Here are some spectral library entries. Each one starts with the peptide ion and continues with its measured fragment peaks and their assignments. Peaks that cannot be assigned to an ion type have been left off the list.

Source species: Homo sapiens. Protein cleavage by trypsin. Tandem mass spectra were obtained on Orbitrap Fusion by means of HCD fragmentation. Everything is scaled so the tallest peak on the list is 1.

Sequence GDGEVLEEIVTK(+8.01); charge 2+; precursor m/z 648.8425
137.116, 0.16 = y1-H2O
155.127, 0.28 = y1
173.055, 0.15 = b2
187.071, 0.41 = int GE
201.123, 0.21 = int VT
229.118, 0.18 = int EV
230.076, 0.18 = b3
256.173, 0.35 = y2
286.139, 0.18 = int GEV
331.127, 0.16 = a4
341.109, 0.24 = b4-H2O
355.243, 0.37 = y3
359.120, 0.36 = b4
372.176, 0.30 = int LEE
468.331, 0.22 = y4
485.263, 0.15 = int LEEI
597.369, 0.24 = y5
726.411, 0.52 = y6
839.498, 1.00 = y7
938.568, 0.62 = y8
Estimated confidence: 0.99

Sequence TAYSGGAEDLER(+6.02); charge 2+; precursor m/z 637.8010
136.076, 0.53 = imm(Y)
145.097, 0.27 = a2
173.092, 0.15 = b2
181.139, 0.06 = y1
223.107, 0.09 = int YS-CO
251.103, 0.07 = int YS
336.156, 0.05 = b3
423.266, 0.11 = y3
461.219, 0.03 = y9-H2O++
538.294, 0.10 = y4
542.752, 0.03 = y10-H2O++
667.335, 0.13 = y5
738.374, 0.10 = y6
795.392, 0.19 = y7
852.414, 0.65 = y8
921.434, 0.06 = y9-H2O
939.449, 1.00 = y9
1102.513, 0.41 = y10
Estimated confidence: 0.99

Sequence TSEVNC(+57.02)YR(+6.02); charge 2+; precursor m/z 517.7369
161.092, 0.30 = a2
171.077, 0.18 = b2-H2O
181.139, 0.10 = y1
189.087, 0.25 = b2
199.071, 0.05 = int SE-H2O
217.082, 0.09 = int SE
275.081, 0.03 = int NC(+57.02)
300.119, 0.24 = b3-H2O
316.150, 0.02 = int SEV
318.130, 0.10 = b3
327.176, 0.04 = y2-NH3
344.203, 0.11 = y2
487.209, 0.05 = y3-NH3
504.234, 0.20 = y3
601.251, 0.13 = y4-NH3
618.277, 1.00 = y4
700.318, 0.04 = y5-NH3
717.345, 0.99 = y5
828.377, 0.12 = y6-H2O
846.388, 0.97 = y6
915.409, 0.08 = y7-H2O
933.421, 0.36 = y7
Estimated confidence: 0.99

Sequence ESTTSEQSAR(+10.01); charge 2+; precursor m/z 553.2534
185.126, 0.09 = y1
189.086, 0.09 = a2
199.071, 0.10 = b2-H2O
217.081, 0.05 = b2
256.163, 0.05 = y2
300.118, 0.08 = b3-H2O
343.198, 0.15 = y3
401.166, 0.06 = b4-H2O
471.256, 0.33 = y4
582.284, 0.07 = y5-H2O
600.299, 0.40 = y5
669.313, 0.08 = y6-H2O
670.304, 0.06 = y6-NH3
687.330, 1.00 = y6
788.377, 0.53 = y7
889.423, 0.33 = y8
976.457, 0.06 = y9
Estimated confidence: 0.99

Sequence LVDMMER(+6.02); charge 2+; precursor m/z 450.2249
181.139, 0.15 = y1
185.165, 0.45 = a2
213.161, 0.06 = b2
219.079, 0.04 = int DM-CO
247.074, 0.03 = int DM
293.154, 0.04 = y2-NH3
328.186, 0.03 = b3
424.194, 0.05 = y3-NH3
441.222, 0.07 = y3
572.264, 0.39 = y4
687.290, 1.00 = y5
786.358, 0.23 = y6
Estimated confidence: 0.99